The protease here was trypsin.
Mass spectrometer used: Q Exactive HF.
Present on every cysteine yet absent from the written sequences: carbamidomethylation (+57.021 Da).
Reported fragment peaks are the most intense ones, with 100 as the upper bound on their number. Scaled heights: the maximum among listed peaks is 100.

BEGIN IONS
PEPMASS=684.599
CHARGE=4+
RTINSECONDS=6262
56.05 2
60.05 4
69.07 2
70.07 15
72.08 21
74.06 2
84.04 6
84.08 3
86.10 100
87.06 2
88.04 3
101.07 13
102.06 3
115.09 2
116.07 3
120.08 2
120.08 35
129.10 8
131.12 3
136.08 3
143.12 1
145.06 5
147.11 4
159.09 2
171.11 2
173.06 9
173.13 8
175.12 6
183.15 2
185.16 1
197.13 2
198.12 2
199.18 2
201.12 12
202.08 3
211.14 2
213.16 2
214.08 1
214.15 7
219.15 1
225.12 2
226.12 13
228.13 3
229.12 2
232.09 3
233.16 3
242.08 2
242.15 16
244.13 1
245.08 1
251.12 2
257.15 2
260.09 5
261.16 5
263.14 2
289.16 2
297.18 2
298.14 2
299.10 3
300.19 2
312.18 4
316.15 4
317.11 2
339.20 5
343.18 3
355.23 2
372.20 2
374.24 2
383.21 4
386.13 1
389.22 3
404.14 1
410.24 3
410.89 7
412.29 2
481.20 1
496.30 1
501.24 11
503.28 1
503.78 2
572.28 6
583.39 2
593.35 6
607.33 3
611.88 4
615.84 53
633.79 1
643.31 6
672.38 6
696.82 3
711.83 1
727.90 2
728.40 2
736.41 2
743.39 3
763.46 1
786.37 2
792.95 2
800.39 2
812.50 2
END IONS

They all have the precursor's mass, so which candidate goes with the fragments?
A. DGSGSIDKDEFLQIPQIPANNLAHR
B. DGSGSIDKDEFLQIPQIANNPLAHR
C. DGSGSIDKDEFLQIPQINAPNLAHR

Option B.

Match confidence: 0.99
Matched peaks:
ion	m/z
imm. L/I	86.10
y11 2+	615.84
imm. F	120.08
internal LQ	242.15
imm. P	70.07
imm. Q	101.07
internal PQ	226.12
internal SI	201.12
b2	173.06
internal SI-CO	173.13
y11 3+	410.89
internal LQ-CO	214.15
y5	593.35
y1	175.12
imm. E-H2O	84.04
y12 2+	672.38
internal QIP	339.20
a2	145.06
b3	260.09
internal FL	261.16
internal SID	316.15
y3	383.21
y2	312.18
imm. S	60.05
a3	232.09
y11-NH3 2+	607.33
a1	88.04
imm. K-NH3	84.08
b4-H2O	299.10
imm. E	102.06
internal PQIA	410.24
b13 2+	696.82
internal FL-CO	233.16
internal FLQ	389.22
internal GSG	202.08
y13-NH3 2+ isotope	728.40
y13 2+	736.41
internal IP-CO	183.15
b4	317.11
internal ID	229.12
y5 2+	297.18
internal SID-H2O	298.14
imm. N	87.06
internal PQ-CO	198.12
internal LQI	355.23
y13-NH3 2+	727.90
internal IP	211.14
y9 2+ isotope	503.78
y14 2+	792.95
b3-H2O	242.08
internal DK	244.13
y4	496.30
b5-H2O	386.13
internal DE	245.08
b5	404.14
y9 2+	503.28